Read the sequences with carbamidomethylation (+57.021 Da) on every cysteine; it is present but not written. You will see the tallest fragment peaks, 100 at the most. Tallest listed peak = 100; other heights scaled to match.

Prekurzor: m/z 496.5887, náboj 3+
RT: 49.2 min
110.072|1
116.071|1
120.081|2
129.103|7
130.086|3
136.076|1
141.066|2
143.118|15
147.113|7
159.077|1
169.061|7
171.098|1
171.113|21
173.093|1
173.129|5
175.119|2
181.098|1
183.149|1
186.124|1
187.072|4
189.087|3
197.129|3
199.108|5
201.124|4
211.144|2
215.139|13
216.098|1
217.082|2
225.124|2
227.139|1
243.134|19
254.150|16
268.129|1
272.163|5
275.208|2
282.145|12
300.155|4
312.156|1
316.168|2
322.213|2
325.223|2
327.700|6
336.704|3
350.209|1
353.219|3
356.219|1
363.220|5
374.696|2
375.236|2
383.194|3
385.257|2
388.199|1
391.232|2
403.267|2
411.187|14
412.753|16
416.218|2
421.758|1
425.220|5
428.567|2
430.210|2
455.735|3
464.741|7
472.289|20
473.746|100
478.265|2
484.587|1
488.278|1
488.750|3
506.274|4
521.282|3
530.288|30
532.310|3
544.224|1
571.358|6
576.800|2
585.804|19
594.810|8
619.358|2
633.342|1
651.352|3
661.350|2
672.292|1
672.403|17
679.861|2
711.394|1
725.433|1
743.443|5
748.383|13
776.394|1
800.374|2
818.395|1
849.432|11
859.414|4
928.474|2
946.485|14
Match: EGLELPTSEEQKK (0.90)
PTMs: none | Formula: C63H106N16O25 | Calculated mass: 1486.7515 Da | Share of listed intensity explained: 69% | Bond coverage: 12 of 12 | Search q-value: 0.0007 | Precursor neutral mass: 1486.744 Da
Ions assigned: {"129.103": "y1-H2O", "130.086": "y1-NH3", "143.118": "GL-CO internal", "147.113": "y1", "159.077": "a2", "169.061": "b2-H2O", "171.113": "GL internal", "181.098": "PT-H2O internal", "183.149": "LP-CO internal", "187.072": "b2", "189.087": "TS internal", "199.108": "PT internal", "211.144": "LP internal", "215.139": "LE-CO internal", "217.082": "SE internal", "225.124": "LE-H2O internal", "243.134": "LE internal", "272.163": "a3", "275.208": "y2", "282.145": "b3-H2O", "300.155": "b3", "356.219": "LEL internal", "374.696": "y6++", "385.257": "y3-H2O", "403.267": "y3", "411.187": "b4-H2O", "416.218": "y7-H2O++", "425.220": "y7++", "464.741": "y8-H2O++", "473.746": "y8++", "521.282": "y9-H2O++", "530.288": "y9++", "532.310": "y4", "544.224": "PTSEE internal", "585.804": "y10-H2O++", "594.810": "y10++", "651.352": "y11++", "661.350": "y5", "679.861": "y12++", "748.383": "y6", "849.432": "y7", "928.474": "y8-H2O", "946.485": "y8"}

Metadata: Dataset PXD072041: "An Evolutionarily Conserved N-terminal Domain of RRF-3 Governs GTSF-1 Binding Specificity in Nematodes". The study covers Caenorhabditis briggsae and Pristionchus pacificus. Experimental condition: material: whole animals (gravid adults); genotype: wild type; treatment: IgG control (rabbit IgG); time: adult; extract: immunoprecipitation. Digested with trypsin. Run on Q Exactive Plus, fragmented with HCD.